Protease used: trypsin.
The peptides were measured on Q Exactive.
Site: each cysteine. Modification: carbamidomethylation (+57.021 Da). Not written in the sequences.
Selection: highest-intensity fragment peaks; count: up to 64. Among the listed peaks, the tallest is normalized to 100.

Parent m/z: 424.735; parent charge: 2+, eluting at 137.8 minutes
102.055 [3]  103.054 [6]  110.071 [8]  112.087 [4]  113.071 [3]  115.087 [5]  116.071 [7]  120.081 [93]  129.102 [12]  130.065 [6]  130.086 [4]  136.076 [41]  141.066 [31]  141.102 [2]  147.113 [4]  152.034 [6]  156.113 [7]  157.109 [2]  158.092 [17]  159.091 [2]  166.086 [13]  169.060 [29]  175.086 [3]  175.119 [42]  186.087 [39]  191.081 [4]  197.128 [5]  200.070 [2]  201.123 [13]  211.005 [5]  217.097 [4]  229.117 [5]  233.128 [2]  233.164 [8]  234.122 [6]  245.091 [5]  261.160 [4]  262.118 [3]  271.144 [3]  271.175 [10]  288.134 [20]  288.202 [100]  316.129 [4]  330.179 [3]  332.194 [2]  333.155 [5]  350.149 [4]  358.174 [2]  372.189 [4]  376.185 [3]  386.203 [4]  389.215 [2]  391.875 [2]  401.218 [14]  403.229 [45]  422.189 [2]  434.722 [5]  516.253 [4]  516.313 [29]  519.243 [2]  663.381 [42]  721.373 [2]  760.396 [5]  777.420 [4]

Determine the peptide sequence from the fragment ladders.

Precursor record: m/z 424.735 | charge 2+ | neutral mass 847.455 Da.

From the C-terminus, the y series, with water plus one proton (19.018) as its origin:
y1 175.119: +156.101 = R
y2 288.202: +113.083 = L/I
y3 403.229: +115.027 = D
y4 516.313: +113.084 = L/I
y5 663.381: +147.068 = F
y6 777.420: +114.039 = N
Gap from the last y ion to MH+: 71.04 = A

b ladder as read from the N-terminus, with a proton (1.007) as the base:
b2 186.087: +185.080 = a gap that may be A + N, or G + Q (this step gives no order)
b3 333.155: +147.068 = F

This spectrum was matched to ANFLDLR, which has a computed mass of 847.455 Da. The ladders do not distinguish L from I.

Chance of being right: 99%
Peak assignments:
| m/z | ion |
|---|---|
| 112.087 | Imm-R-NH3 |
| 120.081 | Imm-F |
| 157.109 | y1-H2O |
| 158.092 | a2 |
| 169.060 | b2-NH3 |
| 175.119 | y1 |
| 186.087 | b2 |
| 201.123 | internal-LD-CO |
| 229.117 | internal-LD |
| 233.164 | internal-FL-CO |
| 234.122 | internal-NF-CO |
| 261.160 | internal-FL |
| 262.118 | internal-NF |
| 271.175 | y2-NH3 |
| 288.202 | y2 |
| 316.129 | b3-NH3 |
| 332.194 | y5++ |
| 333.155 | b3 |
| 376.185 | internal-FLD |
| 386.203 | y3-NH3 |
| 389.215 | y6++ |
| 403.229 | y3 |
| 516.313 | y4 |
| 663.381 | y5 |
| 760.396 | y6-NH3 |
| 777.420 | y6 |